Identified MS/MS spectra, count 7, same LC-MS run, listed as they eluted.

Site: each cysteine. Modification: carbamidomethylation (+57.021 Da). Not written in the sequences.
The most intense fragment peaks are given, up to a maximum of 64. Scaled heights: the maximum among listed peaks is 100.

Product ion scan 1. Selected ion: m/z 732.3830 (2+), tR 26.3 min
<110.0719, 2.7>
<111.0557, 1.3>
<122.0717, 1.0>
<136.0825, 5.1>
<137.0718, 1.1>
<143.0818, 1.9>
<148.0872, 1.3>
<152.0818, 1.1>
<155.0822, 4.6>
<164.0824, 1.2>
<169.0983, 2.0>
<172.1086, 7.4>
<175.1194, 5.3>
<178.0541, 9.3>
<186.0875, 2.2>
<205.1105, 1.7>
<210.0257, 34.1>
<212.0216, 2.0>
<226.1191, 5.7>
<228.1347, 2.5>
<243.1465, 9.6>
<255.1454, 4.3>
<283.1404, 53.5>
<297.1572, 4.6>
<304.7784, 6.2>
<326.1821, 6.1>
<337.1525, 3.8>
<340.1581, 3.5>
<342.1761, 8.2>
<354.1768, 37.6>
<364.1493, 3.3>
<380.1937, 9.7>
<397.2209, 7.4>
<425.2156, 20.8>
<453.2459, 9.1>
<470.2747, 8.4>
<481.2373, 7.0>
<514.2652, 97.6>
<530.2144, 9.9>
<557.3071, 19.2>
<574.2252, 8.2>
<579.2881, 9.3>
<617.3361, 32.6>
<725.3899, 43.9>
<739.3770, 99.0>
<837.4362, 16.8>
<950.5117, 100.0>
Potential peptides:
1. INNKSPAPGAPGQAAA, 90%
Monoisotopic mass: 1462.7528 Da
Matched intensity: 68%
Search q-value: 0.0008
Order taken from the database: I1-N2, P6-A7, P8-A10, P11-A16
Assigned peaks: y2-18 143.0818, internal PG 155.0822, internal PA 169.0983, internal GQ 186.0875, internal APG 226.1191, b2 228.1347, internal NK 243.1465, internal PGQ 283.1404, internal APGA 297.1572, b3 342.1761, internal APGQ 354.1768, internal PGAPG 380.1937, internal PGQAA 425.2156, b4-17 453.2459, b4 470.2747, y6 514.2652, b5 557.3071, y9 739.3770, b10 950.5117

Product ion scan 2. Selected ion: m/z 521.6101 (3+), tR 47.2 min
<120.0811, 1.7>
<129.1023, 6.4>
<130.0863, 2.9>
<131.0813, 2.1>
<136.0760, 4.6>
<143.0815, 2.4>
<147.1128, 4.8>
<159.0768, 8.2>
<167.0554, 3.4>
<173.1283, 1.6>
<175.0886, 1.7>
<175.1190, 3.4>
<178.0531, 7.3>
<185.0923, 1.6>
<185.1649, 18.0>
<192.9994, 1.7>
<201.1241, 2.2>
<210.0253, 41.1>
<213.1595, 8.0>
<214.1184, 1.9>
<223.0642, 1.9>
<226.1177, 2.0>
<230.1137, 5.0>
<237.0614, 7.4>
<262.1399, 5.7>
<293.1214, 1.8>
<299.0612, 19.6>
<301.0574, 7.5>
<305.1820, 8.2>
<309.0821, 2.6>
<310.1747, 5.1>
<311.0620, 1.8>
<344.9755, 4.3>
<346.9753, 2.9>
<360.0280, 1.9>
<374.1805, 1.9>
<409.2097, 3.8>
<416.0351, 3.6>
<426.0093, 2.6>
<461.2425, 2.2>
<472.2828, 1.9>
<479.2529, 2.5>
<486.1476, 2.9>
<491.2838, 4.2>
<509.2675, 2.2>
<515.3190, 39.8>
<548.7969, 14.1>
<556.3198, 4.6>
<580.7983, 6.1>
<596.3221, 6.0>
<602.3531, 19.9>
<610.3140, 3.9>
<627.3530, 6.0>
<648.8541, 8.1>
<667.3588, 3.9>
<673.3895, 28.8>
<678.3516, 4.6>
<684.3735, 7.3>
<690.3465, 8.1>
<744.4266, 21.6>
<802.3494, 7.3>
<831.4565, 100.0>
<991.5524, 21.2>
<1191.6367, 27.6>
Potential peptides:
1. TGAAAAEIDRPSIYK, 90%
Monoisotopic mass: 1561.8100 Da
Matched intensity: 17%
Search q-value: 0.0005
Order taken from the database: T1-G2, A6-E7, I8-I13
Assigned peaks: y1-18 129.1023, y1-17 130.0863, a2 131.0813, immonium Y 136.0760, y1 147.1128, b2 159.0768, b3 230.1137, y2 310.1747, y10^2 596.3221, y12^2 667.3588, y8 991.5524, y10 1191.6367
Apparently also in the isolation window: VLSAASPLTGK [z=2] - b2 213.1595, y3 305.1820, y5 515.3190, y6 602.3531, y7 673.3895, y8 744.4266, y9 831.4565

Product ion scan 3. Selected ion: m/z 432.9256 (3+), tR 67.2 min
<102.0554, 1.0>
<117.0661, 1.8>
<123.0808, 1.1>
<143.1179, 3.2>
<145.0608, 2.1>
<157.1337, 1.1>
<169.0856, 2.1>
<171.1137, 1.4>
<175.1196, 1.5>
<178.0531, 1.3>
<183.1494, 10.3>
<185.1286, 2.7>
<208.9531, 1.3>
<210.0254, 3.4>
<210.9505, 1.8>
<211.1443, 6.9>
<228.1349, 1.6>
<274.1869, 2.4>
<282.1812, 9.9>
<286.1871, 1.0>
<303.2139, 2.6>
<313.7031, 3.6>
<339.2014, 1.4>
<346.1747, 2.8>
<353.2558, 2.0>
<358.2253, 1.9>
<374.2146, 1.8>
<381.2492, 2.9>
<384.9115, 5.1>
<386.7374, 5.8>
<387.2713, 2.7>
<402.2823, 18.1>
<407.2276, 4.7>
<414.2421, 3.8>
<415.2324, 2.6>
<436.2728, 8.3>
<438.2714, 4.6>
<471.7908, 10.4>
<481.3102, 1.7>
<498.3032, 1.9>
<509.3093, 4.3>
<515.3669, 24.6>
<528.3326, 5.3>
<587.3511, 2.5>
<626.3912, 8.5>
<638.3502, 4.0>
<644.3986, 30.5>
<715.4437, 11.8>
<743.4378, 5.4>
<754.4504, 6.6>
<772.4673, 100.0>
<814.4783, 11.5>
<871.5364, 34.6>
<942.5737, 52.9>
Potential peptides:
1. GSPLAVGAEIVRK, 99%
Monoisotopic mass: 1295.7561 Da
Matched intensity: 76%
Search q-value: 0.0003
Order taken from the database: G1-S2, A8-E9, R12-K13
Assigned peaks: immonium E 102.0554, a2 117.0661, internal AV-28 143.1179, b2 145.0608, internal LA-28 157.1337, internal AV 171.1137, internal PL-28 183.1494, internal LA 185.1286, internal PL 211.1443, internal AVG 228.1349, internal PLA 282.1812, y2-17 286.1871, y2 303.2139, y5-18^2 313.7031, y6^2 358.2253, internal PLAV 381.2492, y7^2 386.7374, y3 402.2823, y8^2 436.2728, internal PLAVG 438.2714, y9^2 471.7908, internal EIVR 498.3032, internal PLAVGA 509.3093, y4 515.3669, y10^2 528.3326, y6 715.4437, y7-18 754.4504, y7 772.4673, y8 871.5364, y9 942.5737

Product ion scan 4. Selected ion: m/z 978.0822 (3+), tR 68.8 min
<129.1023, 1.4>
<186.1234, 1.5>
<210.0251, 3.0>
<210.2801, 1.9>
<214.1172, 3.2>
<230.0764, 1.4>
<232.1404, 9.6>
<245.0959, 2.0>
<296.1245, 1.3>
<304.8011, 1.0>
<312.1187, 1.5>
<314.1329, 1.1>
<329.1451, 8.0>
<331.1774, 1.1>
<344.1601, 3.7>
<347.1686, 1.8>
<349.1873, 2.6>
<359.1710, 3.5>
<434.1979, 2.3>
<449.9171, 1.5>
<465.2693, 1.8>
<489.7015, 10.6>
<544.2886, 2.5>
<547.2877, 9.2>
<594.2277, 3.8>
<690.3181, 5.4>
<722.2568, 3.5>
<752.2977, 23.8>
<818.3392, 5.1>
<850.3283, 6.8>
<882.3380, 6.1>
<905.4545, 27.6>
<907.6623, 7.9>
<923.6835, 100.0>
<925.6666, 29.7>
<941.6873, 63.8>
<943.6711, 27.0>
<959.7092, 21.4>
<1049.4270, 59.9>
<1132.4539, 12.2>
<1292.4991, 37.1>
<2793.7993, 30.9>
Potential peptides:
1. VNDPTYGKPGGFPM(ox)VCM(ox)APEGTCSDGR, 90%
Monoisotopic mass: 2931.2296 Da
Matched intensity: 34%
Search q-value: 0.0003
Order taken from the database: V1-N2, P4-F12, P13-M17, P19-E20, G21-T22, G26-R27
Assigned peaks: a2 186.1234, b2 214.1172, y2 232.1404, internal DPT-18 296.1245, b3-17 312.1187, internal DPT 314.1329, b3 329.1451, y3 347.1686, internal YGK 349.1873, internal PGGF 359.1710, y4 434.1979, y9^2 489.7015, internal PTYGK 547.2877, y5 594.2277, y7 752.2977, y15^2 850.3283, y10 1049.4270, y12-64 1292.4991

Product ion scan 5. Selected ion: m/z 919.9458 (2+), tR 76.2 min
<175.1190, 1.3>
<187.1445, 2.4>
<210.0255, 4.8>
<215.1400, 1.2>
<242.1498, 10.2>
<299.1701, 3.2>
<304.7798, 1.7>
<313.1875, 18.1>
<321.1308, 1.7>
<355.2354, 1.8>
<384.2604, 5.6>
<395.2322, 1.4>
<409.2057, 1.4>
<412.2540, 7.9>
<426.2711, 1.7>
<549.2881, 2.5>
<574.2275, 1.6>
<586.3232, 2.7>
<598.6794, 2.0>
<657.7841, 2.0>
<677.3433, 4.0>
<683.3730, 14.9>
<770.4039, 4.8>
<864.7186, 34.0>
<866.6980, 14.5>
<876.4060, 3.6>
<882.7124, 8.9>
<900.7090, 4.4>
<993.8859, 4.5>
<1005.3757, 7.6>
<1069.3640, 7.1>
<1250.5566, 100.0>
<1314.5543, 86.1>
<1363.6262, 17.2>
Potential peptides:
1. LQAVLPYDM(ox)DQSTDVK, 90%
Monoisotopic mass: 1837.8768 Da
Matched intensity: 62%
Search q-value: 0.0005
Order taken from the database: L1-Q2, P6-D10, S12-K16
Assigned peaks: b2 242.1498, internal QAV 299.1701, b3 313.1875, a4 384.2604, b4-17 395.2322, b4 412.2540, y5 549.2881, y11^2 657.7841, y6 677.3433, y11-64 1250.5566, y11 1314.5543

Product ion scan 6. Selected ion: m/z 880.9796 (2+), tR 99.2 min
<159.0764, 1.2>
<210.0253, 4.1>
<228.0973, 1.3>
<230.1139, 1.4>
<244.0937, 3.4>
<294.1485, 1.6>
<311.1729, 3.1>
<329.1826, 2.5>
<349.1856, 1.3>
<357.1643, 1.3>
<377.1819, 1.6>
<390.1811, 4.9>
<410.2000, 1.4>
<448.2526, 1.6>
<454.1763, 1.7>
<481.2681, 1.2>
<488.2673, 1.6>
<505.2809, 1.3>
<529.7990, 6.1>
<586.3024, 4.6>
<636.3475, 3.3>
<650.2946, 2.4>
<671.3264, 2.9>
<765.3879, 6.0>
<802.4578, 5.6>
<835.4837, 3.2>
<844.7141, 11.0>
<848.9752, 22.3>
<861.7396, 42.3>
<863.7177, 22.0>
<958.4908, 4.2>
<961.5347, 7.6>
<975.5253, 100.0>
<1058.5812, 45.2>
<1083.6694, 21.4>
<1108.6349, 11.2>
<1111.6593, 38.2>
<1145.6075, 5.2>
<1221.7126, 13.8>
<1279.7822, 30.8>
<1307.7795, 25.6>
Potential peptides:
1. TGAFVLGRPVLPVCM(ox)K, 90%
Monoisotopic mass: 1759.9477 Da
Matched intensity: 35%
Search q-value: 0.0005
Order taken from the database: T1-G2, V5-R8, P9-L11, P12-V13, M15-K16
Assigned peaks: b2 159.0764, b3 230.1139, y2 294.1485, a4 349.1856, b4 377.1819, y3-64 390.1811, y3 454.1763, y5-64 586.3024, y5 650.2946, b8 802.4578, a11 1083.6694, y10-64 1108.6349, b11 1111.6593, y11-64 1221.7126, a13 1279.7822, b13 1307.7795

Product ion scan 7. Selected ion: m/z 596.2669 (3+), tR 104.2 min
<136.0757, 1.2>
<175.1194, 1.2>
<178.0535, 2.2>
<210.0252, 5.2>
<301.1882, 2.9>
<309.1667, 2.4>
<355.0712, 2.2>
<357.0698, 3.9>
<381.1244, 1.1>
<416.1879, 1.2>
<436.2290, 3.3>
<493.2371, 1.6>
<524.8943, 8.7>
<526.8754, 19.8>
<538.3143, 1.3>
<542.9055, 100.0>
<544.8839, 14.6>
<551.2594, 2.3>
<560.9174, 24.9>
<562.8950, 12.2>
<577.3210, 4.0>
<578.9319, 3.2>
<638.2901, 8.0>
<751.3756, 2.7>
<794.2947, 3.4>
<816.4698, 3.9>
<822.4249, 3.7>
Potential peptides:
1. CGYFHEIELSDFNR, 90%
Monoisotopic mass: 1785.7781 Da
Matched intensity: 10%
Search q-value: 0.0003
Order taken from the database: C1-Y3, F4-E6, I7-E8, F12-N13
Assigned peaks: immonium Y 136.0757, y1 175.1194, b3 381.1244, y3 436.2290, y4 551.2594, y5 638.2901, y6 751.3756, b6 794.2947

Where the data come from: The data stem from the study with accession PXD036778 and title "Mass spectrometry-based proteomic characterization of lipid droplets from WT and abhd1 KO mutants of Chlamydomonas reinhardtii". Taxon: Chlamydomonas reinhardtii. Sample conditions: material: isolated lipid droplets; treatment: nitrogen starvation; genotype: abhd1-1 knockout. Digestion was done with trypsin. The mass spectrometer used for acquisition was Q Exactive HF.